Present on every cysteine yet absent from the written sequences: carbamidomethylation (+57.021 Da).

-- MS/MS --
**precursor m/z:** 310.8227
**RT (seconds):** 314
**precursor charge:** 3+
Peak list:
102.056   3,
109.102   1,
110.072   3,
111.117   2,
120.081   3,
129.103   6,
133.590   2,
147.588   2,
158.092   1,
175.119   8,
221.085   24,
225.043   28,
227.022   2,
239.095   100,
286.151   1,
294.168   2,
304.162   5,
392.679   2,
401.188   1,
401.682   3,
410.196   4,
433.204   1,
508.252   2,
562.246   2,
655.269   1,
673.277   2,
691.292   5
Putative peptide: RHEGFER
Estimated confidence: probable
Next best: none close
Theoretical neutral mass: 929.4468 Da
Mass error: -0.5 ppm
Share of listed intensity explained: 14%
Bonds covered: 4 of 6
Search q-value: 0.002
Residues the ladder does not order: R1-H2, G4-F5
Peak labels: 175.119 = y1 +R, 304.162 = y2 +E, 508.252 = y4 +GF, 294.168 = b2 +RH, 147.588 = b2^2, 158.092 = y1-NH3, 286.151 = y2-H2O, 102.056 = immonium E, 110.072 = immonium H, 120.081 = immonium F

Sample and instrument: Peptides were produced with trypsin as the protease. MS used: Q Exactive Plus.